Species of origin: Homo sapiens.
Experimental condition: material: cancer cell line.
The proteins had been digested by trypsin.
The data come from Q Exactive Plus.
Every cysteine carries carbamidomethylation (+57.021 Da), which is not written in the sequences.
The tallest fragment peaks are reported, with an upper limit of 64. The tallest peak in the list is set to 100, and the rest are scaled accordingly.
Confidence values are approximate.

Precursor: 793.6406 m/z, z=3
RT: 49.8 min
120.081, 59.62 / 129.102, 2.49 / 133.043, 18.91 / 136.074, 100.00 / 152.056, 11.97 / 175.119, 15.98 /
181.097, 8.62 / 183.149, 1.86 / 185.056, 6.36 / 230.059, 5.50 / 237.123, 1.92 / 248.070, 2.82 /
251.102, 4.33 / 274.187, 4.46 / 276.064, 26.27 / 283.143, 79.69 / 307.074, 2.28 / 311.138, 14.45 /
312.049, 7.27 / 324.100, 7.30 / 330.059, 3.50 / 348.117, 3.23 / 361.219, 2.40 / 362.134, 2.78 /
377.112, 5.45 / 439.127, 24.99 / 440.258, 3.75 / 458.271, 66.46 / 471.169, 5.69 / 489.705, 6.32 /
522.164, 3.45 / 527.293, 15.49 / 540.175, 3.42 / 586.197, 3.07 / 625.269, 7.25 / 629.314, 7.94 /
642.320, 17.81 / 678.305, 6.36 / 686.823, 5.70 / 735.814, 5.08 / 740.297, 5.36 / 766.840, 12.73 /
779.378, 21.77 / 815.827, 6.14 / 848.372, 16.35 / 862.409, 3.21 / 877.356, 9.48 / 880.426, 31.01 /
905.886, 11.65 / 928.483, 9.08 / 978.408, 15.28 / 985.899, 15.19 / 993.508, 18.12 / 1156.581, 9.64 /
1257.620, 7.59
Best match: FYCDYCDTYLTHDS(+79.97)PSVR
Conf.: very high, 99%
Mods: phosphorylation on S14
Elemental formula: C100H140N25O37PS2
Calculated monoisotopic mass: 2377.9021 Da
Precursor mass error: -0.9 ppm
Explained intensity: 90%
Backbone bonds with an ion: 14 of 17
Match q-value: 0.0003
Protein match: U1 small nuclear ribonucleoprotein C (SNRPC, P09234)
Residues: 4-21
Organism: Homo sapiens
Observed mass: 2377.900 Da
Fragment matches: y1 (175.119) | y2 (274.187) | y3 (361.219) | y4 (458.271) | y5 (625.269) | y6 (740.297) | y7 (877.356) | y8 (978.408) | y8++ (489.705) | y11++ (678.305) | y12++ (735.814) | y13++ (815.827) | b2 (311.138) | b3 (471.169) | b4 (586.197) | y4-H2O (440.258) | y5-H3PO4 (527.293) | y6-H3PO4 (642.320) | y7-H3PO4 (779.378) | y8-H3PO4 (880.426) | y9-H3PO4 (993.508) | y10-H3PO4 (1156.581) | y11-H3PO4 (1257.620) | y11-H3PO4++ (629.314) | y12-H3PO4++ (686.823) | y13-H3PO4++ (766.840) | y14-H3PO4++ (848.372) | y15-H3PO4++ (905.886) | y16-H3PO4++ (985.899) | a2 (283.143) | int CD-CO (248.070) | int CD (276.064) | int YC (324.100) | int CDT (377.112) | int YCD (439.127) | int YCDT (540.175) | immonium F (120.081) | immonium C(cam) (133.043) | immonium Y (136.074)